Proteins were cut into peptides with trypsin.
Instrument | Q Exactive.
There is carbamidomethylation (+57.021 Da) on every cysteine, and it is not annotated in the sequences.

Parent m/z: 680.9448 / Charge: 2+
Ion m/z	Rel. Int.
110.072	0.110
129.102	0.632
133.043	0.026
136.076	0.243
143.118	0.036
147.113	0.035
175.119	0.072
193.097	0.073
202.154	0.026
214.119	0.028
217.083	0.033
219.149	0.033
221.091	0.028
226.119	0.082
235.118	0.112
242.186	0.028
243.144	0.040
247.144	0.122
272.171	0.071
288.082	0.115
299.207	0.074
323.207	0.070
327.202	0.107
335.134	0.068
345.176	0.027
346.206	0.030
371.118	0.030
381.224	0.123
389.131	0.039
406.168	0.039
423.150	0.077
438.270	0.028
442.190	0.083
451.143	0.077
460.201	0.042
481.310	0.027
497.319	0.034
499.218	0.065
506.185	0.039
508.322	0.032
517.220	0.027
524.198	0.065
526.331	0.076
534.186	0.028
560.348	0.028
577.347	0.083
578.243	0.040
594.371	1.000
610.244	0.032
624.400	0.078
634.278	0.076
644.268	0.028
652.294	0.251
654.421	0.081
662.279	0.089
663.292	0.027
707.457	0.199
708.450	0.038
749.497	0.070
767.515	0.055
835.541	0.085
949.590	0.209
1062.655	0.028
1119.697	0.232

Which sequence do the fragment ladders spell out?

Precursor at m/z 680.9448 and 2+, hence neutral mass 1359.875 Da.

y ladder, starting at 19.018 for water plus a proton, read from the C-terminus:
y1 175.119: +156.101 = R
y2 272.171: +97.052 = P
y4 497.319: +225.148 = maybe K + P; order not shown
y5 594.371: +97.052 = P
y6 707.457: +113.086 = L/I
y7 835.541: +128.084 = K
y8 949.590: +114.049 = N
y10 1119.697: +170.107 = maybe A + V, or G + L/I; order not shown
How far from the last y ion to MH+? 241.19 = maybe K + L/I; order not shown

b fragments, read from the N-terminus, starting with one proton (1.007):
b2 242.186: +241.179 = maybe K + L/I; order not shown
b3 299.207: +57.021 = G
b5 526.331: +227.124 = maybe A + R, or L/I + N, or Q + V; order not shown
b6 654.421: +128.090 = K
b7 767.515: +113.094 = L/I

Joining the ladders at b 299.207 and y 949.590: 113.09 = L/I

That gives [gap 241.179]GLNKLP[gap 225.148]PR; these steps do not settle the rest. L stands for leucine or isoleucine, which have the same mass.

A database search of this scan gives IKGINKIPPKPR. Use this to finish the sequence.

IK accounts for the 241.179 gap (calc. 241.179).
PK accounts for the 225.148 gap (calc. 225.148).
Calculated mass 1359.871 Da; observed 1359.875 Da.

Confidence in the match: 0.99
Ions assigned: 175.119: y1 | 242.186: b2 | 243.144: internal NK | 272.171: y2 | 299.207: b3 | 323.207: internal PPK | 481.310: b9++ | 497.319: y4 | 508.322: b5-H2O | 526.331: b5 | 560.348: y10++ | 577.347: y5-NH3 | 594.371: y5 | 624.400: y11++ | 654.421: b6 | 707.457: y6 | 749.497: b7-H2O | 767.515: b7 | 835.541: y7 | 949.590: y8 | 1119.697: y10